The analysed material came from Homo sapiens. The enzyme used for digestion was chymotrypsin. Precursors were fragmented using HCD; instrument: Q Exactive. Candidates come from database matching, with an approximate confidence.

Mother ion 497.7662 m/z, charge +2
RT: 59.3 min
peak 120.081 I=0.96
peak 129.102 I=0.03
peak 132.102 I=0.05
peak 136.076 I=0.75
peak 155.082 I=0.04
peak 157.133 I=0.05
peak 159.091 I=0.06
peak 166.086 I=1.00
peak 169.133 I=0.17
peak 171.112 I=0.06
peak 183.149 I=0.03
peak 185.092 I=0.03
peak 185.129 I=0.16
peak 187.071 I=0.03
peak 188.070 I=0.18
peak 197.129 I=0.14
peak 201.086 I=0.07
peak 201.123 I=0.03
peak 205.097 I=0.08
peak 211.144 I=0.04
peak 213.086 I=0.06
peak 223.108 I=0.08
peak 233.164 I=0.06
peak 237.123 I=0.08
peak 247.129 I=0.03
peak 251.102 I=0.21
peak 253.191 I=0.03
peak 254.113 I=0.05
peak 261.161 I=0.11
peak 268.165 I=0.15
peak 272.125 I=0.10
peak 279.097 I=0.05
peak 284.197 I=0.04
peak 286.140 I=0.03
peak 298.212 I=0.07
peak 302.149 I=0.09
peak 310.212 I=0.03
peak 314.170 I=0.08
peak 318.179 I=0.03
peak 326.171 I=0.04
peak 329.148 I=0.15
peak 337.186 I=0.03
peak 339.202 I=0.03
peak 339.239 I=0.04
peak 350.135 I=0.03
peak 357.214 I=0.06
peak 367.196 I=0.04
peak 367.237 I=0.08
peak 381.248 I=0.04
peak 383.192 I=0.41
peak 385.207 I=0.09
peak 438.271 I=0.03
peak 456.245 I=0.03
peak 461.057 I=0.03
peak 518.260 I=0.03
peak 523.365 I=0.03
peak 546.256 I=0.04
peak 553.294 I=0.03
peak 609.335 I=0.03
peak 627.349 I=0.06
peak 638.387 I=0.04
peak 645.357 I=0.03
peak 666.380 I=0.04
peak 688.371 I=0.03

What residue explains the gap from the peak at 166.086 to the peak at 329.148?
The difference is 163.062, which corresponds to tyrosine (Y), residue mass 163.063.

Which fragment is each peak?
166.086 → y1 +F
329.148 → y2 +Y
171.112 → b2 +LG
284.197 → b3 +L
381.248 → b4 +P
666.380 → b7 +VAD
638.387 → a7
169.133 → PV-CO internal
183.149 → LP-CO internal
187.071 → AD internal
197.129 → PV internal
211.144 → LP internal
251.102 → DY-CO internal
268.165 → GLP internal
279.097 → DY internal
286.140 → VAD internal
310.212 → LPV internal
350.135 → ADY internal
383.192 → PVAD internal
546.256 → PVADY internal
120.081 → imm F
136.076 → imm Y

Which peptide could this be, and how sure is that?
LGLPVADYF (0.95)

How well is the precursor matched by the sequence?
theoretical_mz=497.7658; error=+0.7 ppm.